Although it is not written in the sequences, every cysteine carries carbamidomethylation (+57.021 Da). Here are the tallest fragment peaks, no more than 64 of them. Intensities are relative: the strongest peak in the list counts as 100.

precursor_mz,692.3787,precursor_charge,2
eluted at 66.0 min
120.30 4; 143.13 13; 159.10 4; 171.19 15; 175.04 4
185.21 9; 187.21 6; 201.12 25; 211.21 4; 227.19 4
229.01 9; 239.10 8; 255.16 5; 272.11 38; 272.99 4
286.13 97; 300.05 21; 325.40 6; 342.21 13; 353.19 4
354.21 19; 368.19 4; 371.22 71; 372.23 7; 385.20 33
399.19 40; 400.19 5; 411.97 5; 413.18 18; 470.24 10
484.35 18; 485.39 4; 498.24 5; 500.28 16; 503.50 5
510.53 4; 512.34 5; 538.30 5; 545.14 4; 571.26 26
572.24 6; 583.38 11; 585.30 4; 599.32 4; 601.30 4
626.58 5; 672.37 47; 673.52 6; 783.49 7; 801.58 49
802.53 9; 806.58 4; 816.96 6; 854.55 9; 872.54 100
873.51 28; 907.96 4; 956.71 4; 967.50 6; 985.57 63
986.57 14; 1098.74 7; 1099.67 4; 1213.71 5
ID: VADIIAETADIPR (confident)
Formula: C60H102N16O21
Precursor error: +1.7 ppm
Explained intensity: 75%
Cleavages seen: 11 of 12
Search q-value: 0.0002
Source protein: Acyl carrier protein (acpXL, A0A1S1P5J8)
Protein positions: 11-23
Observed mass: 1382.743 Da
Order not fixed by the main ion series: V1-A2
Peaks accounted for: y1+ +R 175.04, y2+ +P 272.11, y3+ +I 385.20, y4+ +D 500.28, y5+ +A 571.26, y6+ +T 672.37, y7+ +E 801.58, y8+ +A 872.54, y9+ +I 985.57, y10+ +I 1098.74, y11+ +D 1213.71, b2+ +VA 171.19, b3+ +D 286.13, b4+ +I 399.19, b5+ +I 512.34, b6+ +A 583.38, y2-NH3+ 255.16, y3-NH3+ 368.19, y7-H2O+ 783.49, y9-H2O+ 967.50, a2+ 143.13, a4+ 371.22, a5+ 484.35, b4+ isotope 400.19, y5+ isotope 572.24, y6+ isotope 673.52, y7+ isotope 802.53, y8+ isotope 873.51, y9+ isotope 986.57, y10+ isotope 1099.67

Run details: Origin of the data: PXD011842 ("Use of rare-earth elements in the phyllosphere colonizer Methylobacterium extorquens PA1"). The analysed material came from Methylorubrum extorquens PA1. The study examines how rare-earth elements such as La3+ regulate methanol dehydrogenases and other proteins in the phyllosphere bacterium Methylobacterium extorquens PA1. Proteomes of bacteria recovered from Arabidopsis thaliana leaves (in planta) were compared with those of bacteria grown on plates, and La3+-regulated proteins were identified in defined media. Sample conditions: strain: PA1; material: bacterial cells. Digestion: trypsin. Instrument used: Orbitrap Fusion. Fragmentation used: HCD. MS2 resolution: low (0.5 m/z tolerance).